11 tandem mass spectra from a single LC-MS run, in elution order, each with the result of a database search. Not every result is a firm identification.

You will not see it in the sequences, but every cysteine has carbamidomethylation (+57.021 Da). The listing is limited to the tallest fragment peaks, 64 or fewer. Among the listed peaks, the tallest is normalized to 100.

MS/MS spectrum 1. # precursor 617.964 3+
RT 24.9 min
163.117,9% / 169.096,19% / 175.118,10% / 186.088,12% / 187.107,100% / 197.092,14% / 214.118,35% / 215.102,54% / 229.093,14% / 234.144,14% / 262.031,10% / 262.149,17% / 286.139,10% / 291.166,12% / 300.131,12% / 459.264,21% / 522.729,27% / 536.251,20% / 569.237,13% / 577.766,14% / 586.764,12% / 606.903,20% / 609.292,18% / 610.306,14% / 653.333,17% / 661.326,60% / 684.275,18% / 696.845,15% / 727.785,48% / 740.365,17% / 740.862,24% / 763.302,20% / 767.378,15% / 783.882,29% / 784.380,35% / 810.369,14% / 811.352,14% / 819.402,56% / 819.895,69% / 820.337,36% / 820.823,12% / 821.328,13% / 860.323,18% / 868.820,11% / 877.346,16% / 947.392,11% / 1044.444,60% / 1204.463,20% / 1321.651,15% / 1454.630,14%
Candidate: DVASSAPEKAENPAGHGSK - 99%
Observed mass: 1850.870 Da
Ion assignments: a2 (187.107), y13²⁺ (661.326), y17²⁺ (819.402), b2 (215.102), y16²⁺ iso1 (784.380), y16²⁺ (783.882), y15²⁺ iso1 (740.862), y15²⁺ (740.365), y7 (653.333), y8 (767.378), y14²⁺ (696.845), y13 (1321.651), b2-H2O (197.092), y2 (234.144), y3 (291.166), b3 (286.139)

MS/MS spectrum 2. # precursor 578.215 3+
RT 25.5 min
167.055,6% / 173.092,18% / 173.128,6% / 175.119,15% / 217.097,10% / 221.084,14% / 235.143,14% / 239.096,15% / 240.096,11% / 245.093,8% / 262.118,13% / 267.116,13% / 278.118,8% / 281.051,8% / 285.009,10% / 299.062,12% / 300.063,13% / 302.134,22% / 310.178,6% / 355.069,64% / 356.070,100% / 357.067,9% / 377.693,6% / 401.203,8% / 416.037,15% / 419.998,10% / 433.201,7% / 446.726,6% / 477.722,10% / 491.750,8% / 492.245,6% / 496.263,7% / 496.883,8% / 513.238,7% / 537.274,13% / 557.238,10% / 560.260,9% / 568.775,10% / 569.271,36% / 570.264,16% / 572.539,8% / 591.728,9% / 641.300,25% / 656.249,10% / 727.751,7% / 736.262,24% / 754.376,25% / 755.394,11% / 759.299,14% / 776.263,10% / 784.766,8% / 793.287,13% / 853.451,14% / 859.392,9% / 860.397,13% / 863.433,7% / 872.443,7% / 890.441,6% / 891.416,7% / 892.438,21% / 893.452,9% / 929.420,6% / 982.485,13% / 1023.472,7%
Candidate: FNCEDNGHSDSCYK - 90%
Observed mass: 1731.623 Da
Ion assignments: y12²⁺ (736.262), y6 (759.299), b2 (262.118), y13²⁺ (793.287), y4 (557.238), y11²⁺ (656.249), y10²⁺ (591.728), prec-NH3³⁺ (572.539), b13-H2O²⁺ (784.766), b2-NH3 (245.093), y12-NH3²⁺ (727.751), y2 (310.178)

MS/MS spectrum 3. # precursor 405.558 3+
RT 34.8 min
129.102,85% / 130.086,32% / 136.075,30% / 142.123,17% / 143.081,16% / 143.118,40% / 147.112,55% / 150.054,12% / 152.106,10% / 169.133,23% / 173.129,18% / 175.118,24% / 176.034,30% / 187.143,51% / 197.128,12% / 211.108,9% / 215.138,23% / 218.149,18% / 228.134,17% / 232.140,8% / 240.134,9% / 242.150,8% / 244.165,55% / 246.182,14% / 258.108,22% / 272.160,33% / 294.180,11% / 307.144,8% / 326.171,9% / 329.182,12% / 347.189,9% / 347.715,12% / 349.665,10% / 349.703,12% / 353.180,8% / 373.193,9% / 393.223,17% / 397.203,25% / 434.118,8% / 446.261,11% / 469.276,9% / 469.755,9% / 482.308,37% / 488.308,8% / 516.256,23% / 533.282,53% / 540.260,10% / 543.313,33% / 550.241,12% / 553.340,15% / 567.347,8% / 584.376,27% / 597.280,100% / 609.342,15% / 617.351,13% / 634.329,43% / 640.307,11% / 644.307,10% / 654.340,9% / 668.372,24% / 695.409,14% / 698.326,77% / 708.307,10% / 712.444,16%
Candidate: LKVSDEPVEAK - 99%
Observed mass: 1213.652 Da
Ion assignments: y1-H2O (129.102), y1 (147.112), b5²⁺ (272.160), b5 (543.313), y1-NH3 (130.086), y2 (218.149), y3-H2O (329.182), y4 (446.261), y3 (347.189), b6-H2O (654.340)

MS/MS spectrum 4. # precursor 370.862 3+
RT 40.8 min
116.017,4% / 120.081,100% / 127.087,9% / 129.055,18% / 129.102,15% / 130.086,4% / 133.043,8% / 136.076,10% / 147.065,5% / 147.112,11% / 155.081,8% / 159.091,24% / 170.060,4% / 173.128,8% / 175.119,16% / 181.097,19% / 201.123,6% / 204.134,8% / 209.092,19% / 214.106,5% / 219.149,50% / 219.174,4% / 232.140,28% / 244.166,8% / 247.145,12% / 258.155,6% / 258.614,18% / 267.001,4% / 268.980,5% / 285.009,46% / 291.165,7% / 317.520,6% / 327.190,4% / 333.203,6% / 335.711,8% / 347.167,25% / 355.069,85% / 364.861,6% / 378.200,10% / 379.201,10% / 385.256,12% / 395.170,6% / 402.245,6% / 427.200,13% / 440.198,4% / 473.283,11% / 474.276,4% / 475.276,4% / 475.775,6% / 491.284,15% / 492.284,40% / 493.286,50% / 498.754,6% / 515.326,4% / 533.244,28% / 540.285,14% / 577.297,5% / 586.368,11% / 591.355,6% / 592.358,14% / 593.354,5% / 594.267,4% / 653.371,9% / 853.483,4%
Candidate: CPSIILHDR - 90%
Observed mass: 1109.564 Da
Ion assignments: y1 (175.119), y4 (540.285), y3 (427.200), y5 (653.371), a1 (133.043), y8³⁺ (317.520), y8²⁺ (475.775), prec-H2O³⁺ (364.861), y3²⁺ (214.106), y7 (853.483), y5²⁺ (327.190), b4-H2O (440.198)

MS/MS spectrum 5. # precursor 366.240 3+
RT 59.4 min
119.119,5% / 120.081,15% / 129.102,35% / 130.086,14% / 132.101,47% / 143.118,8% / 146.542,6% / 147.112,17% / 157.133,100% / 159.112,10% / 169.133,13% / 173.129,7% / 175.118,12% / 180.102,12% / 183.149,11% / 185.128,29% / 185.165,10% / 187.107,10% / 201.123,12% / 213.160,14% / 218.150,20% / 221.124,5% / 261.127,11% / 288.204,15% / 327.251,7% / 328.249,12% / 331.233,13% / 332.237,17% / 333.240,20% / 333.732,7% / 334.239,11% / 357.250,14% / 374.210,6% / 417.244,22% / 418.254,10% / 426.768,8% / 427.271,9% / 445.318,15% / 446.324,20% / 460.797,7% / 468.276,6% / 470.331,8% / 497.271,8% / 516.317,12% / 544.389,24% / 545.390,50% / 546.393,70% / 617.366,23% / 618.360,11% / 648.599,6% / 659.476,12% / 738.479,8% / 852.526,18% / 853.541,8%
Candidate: KKPTAIVNII - 90%
Observed mass: 1095.698 Da
Ion assignments: y1 (132.101), b2²⁺ (129.102), b8 (852.526), b8-NH3²⁺ (418.254), b8²⁺ (426.768), b7 (738.479)

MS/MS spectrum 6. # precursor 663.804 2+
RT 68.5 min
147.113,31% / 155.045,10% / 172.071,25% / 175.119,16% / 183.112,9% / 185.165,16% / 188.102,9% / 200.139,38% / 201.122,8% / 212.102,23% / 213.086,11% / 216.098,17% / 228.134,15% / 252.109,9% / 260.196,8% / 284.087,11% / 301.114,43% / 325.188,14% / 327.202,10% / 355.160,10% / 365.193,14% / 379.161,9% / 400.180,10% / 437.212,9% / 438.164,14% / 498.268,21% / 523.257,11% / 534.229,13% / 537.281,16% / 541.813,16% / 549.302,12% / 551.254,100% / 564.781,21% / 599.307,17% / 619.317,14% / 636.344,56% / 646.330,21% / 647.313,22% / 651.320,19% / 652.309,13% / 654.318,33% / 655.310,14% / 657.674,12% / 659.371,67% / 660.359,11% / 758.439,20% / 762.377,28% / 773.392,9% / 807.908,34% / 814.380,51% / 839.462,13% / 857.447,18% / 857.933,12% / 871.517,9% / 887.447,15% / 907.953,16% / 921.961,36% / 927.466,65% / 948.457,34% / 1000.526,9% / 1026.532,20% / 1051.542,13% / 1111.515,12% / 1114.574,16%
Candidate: NTYWYTPPER - 90%
Observed mass: 1325.593 Da
Ion assignments: y7 (948.457), y6 (762.377), y4 (498.268), b2 (216.098), y5 (599.307), y1 (175.119), y8 (1111.515), b3 (379.161), a2 (188.102)
Looks chimeric with: GNEVLYNGFTGR [z=2] - b2 (172.071), b3 (301.114), b4 (400.180), y6 (651.320), y7 (814.380), y8 (927.466), y9 (1026.532)

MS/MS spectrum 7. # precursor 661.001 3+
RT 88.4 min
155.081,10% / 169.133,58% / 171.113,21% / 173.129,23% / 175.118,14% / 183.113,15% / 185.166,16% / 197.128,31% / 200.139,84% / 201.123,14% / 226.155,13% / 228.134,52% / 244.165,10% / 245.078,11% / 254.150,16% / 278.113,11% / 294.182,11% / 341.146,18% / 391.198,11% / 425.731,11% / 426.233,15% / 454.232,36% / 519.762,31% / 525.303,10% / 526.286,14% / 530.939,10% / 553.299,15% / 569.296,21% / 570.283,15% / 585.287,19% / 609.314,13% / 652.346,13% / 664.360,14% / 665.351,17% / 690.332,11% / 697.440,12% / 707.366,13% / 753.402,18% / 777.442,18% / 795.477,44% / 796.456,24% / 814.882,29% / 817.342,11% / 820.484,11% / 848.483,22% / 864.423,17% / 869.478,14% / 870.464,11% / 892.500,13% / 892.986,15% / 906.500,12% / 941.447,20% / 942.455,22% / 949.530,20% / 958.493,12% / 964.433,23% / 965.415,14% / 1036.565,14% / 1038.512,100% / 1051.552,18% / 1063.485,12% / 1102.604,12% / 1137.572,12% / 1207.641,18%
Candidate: NIYPENLVPSFPHGPSGR - 90%
Observed mass: 1979.981 Da
Ion assignments: y10 (1038.512), a2 (200.139), b2 (228.134), internal PENL (454.232), y10²⁺ (519.762), y9 iso1 (942.455), y11²⁺ (569.296), y9 (941.447), internal PEN (341.146), internal PENLV (553.299), y1 (175.118), y7 (707.366), y11 (1137.572), y7-NH3 (690.332), b3 (391.198), y15³⁺ (530.939)

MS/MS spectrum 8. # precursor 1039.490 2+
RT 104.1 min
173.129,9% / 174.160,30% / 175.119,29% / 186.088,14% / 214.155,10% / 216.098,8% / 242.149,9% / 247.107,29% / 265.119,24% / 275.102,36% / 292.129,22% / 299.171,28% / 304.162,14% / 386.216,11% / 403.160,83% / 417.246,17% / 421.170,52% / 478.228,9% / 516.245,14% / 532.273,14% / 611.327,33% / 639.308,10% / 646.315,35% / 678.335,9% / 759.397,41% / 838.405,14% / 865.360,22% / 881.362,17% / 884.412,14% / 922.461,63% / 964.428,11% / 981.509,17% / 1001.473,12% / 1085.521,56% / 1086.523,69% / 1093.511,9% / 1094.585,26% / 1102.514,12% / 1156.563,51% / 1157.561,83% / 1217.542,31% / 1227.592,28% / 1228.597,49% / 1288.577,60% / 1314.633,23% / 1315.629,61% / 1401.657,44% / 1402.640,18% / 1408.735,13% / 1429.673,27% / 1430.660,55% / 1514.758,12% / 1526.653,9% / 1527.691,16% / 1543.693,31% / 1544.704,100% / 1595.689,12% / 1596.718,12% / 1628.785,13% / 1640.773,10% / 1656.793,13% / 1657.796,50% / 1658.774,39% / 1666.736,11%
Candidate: GQLIAGM[+15.9949]DQALVGMCVNER - 90% / GQLIAGMDQALVGM[+15.9949]CVNER - 10%
Observed mass: 2076.965 Da
Ion assignments, taking the likeliest candidate: b15-NH3 (1544.704), b15-H2O (1543.693), y1 (175.119), b3 (299.171), y7 (865.360), y2 (304.162), b2 (186.088), y14 (1595.689), b10 (1001.473), y15 (1666.736), y8 (964.428)

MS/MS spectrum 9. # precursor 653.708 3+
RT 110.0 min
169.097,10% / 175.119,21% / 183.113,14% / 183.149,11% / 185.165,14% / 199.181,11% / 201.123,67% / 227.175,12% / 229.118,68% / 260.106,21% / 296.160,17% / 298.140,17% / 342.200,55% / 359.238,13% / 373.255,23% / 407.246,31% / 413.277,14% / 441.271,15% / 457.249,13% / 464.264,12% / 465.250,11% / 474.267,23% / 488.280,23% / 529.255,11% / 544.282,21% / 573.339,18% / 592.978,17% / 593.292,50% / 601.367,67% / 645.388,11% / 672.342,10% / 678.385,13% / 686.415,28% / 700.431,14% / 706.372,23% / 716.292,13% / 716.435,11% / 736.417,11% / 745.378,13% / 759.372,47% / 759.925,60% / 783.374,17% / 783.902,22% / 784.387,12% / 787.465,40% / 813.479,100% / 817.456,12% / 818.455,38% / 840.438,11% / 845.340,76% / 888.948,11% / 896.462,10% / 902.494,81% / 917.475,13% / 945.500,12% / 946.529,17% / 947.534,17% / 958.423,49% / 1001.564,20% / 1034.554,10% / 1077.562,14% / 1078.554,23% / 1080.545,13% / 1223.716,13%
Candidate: VELVPPTPAEIPAAIQSVK - 90%
Observed mass: 1958.102 Da
Ion assignments: y8 (813.479), b2 (229.118), a2 (201.123), y15²⁺ (759.925), b3 (342.200), internal PPTPAE (593.292), y8²⁺ (407.246), internal PAE (298.140), internal PPT (296.160), b4 (441.271), a4 (413.277), y12 (1223.716), y6 (645.388), b7 (736.417), y7 (716.435)

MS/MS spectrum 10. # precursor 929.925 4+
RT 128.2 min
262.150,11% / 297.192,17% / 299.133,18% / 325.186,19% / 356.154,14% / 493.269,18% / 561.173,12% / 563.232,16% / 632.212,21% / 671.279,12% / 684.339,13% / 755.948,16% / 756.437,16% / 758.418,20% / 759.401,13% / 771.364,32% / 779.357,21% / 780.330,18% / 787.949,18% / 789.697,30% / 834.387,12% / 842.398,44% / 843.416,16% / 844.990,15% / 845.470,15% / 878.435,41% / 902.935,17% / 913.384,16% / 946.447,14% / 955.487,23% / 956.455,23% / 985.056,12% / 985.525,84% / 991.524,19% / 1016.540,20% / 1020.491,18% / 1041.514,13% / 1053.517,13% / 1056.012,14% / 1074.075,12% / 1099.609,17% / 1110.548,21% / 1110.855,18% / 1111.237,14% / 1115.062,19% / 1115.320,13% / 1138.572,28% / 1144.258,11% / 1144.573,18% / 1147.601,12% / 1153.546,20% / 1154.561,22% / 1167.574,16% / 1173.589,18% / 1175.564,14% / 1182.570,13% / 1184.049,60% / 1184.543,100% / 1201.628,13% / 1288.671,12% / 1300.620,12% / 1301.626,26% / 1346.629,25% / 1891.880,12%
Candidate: [+42.0106]-AAGGGGGCDPLAPAGVPCAFSPDGQAYFALASSDGHLR - 90%
Observed mass: 3715.671 Da
Ion assignments: y22²⁺ iso1 (1184.543), y22²⁺ (1184.049), y8 (842.398), y7 (771.364), y22³⁺ (789.697), y9 (955.487), internal PAGV (325.186), b4 (299.133), y11 (1173.589), y17²⁺ (902.935), y18²⁺ (946.447), b5 (356.154), y6 (684.339), y18 (1891.880)

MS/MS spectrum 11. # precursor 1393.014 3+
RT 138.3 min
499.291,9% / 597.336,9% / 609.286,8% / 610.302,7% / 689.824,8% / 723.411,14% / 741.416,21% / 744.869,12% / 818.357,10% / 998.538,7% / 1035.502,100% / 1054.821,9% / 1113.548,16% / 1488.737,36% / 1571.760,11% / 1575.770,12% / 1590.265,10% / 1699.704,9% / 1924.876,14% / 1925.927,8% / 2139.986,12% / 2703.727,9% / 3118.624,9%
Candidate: ELKEQLPPLSDDFLLDALSQDFSSPENIPSLEFEDAK - 60%
Observed mass: 4176.020 Da
Ion assignments: y9 (1035.502), y13 (1488.737), b6 (741.416), y17 (1924.876), b6-H2O (723.411), y14 (1575.770), y19 (2139.986), y13²⁺ (744.869), b28²⁺ (1571.760), internal LKEQ (499.291), y5 (609.286)

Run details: Sample: Cricetulus griseus. Peptides were produced with trypsin as the protease. Note that the data were acquired on Orbitrap Eclipse with HCD fragmentation.